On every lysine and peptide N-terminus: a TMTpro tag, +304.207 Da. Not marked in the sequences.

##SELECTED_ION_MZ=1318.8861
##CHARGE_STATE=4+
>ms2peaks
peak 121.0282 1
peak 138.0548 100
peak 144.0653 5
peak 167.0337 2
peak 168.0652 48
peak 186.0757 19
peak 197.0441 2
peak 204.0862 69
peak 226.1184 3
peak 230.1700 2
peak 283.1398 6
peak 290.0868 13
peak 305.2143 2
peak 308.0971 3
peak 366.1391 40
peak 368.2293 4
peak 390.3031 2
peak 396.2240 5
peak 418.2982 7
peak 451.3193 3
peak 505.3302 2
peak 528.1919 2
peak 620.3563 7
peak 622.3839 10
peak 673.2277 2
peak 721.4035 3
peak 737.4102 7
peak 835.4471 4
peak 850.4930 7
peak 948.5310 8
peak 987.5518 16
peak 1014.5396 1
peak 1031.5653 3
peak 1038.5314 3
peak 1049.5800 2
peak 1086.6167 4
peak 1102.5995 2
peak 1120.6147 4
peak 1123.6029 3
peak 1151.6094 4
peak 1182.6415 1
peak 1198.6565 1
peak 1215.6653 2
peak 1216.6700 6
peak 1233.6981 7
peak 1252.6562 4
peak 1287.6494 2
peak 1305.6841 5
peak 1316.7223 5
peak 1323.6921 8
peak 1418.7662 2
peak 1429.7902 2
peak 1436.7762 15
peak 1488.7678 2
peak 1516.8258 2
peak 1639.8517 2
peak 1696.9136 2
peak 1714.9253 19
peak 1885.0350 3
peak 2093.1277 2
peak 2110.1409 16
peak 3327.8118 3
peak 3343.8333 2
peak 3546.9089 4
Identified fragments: no assignments
ID: unknown
Neutral mass: 5271.515 Da

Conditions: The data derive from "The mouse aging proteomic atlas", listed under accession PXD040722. The sample analysed here came from Mus musculus. Sample conditions: strain: C57BL/6J; genotype: wild type; mixed in run: ages 6, 15, 24 and 30 months. Protease used: trypsin. The data come from Orbitrap Fusion Lumos.